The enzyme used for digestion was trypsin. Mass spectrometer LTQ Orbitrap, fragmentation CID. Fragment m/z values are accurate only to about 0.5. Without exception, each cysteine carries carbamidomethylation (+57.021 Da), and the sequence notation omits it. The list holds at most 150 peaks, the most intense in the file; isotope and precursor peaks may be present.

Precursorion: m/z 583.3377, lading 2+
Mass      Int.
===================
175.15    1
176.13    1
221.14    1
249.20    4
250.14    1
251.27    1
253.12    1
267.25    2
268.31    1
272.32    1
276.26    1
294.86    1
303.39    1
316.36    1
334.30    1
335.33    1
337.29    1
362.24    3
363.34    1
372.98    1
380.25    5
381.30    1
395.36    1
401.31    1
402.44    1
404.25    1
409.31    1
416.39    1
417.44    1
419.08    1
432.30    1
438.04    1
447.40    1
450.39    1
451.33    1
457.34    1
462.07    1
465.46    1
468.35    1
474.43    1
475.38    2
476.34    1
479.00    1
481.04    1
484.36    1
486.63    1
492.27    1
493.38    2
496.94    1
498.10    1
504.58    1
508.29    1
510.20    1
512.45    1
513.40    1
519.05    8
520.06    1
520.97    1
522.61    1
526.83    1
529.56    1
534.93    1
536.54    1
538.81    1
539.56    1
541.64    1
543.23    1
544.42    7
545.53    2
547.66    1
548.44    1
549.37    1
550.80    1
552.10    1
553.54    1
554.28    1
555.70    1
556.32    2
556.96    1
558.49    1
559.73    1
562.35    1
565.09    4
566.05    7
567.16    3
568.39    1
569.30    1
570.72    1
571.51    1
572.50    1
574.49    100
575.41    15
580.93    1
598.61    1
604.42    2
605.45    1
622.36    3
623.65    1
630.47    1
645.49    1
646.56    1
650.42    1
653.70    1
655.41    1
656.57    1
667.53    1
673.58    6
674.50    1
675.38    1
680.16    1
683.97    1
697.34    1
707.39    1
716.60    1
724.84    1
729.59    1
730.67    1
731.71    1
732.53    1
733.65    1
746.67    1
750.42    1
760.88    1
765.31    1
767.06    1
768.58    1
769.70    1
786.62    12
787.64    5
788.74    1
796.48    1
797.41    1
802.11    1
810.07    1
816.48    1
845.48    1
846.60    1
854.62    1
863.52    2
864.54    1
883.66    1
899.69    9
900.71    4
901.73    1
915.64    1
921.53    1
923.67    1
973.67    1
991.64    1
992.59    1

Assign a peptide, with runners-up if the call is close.
1) EHILEQLKR, 99%

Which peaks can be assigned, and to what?
b(2)-H2O 249.20 | b(2) 267.25 | b(3)-H2O 362.24 | b(3)-H2O M+1 363.34 | b(3) 380.25 | b(3) M+1 381.30 | b(4)-H2O 475.38 | b(4)-H2O M+1 476.34 | y(8)(2+) 519.05 | y(4) 544.42 | y(4) M+1 545.53 | precursor-H2O(2+) 574.49 | b(5)-H2O 604.42 | b(5)-H2O M+1 605.45 | b(5) 622.36 | y(5) 673.58 | y(5) M+1 674.50 | y(6) 786.62 | y(6) M+1 787.64 | y(7) 899.69 | y(7) M+1 900.71

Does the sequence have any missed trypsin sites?
Missed cleavages: 1; C-terminal to K8.

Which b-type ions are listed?
b2, b3 and b5.

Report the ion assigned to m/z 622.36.
m/z 622.36 represents b(5), namely the first 5 residues (EHILE), charge 1+.

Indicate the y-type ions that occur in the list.
y4, y5, y6, y7 and y8.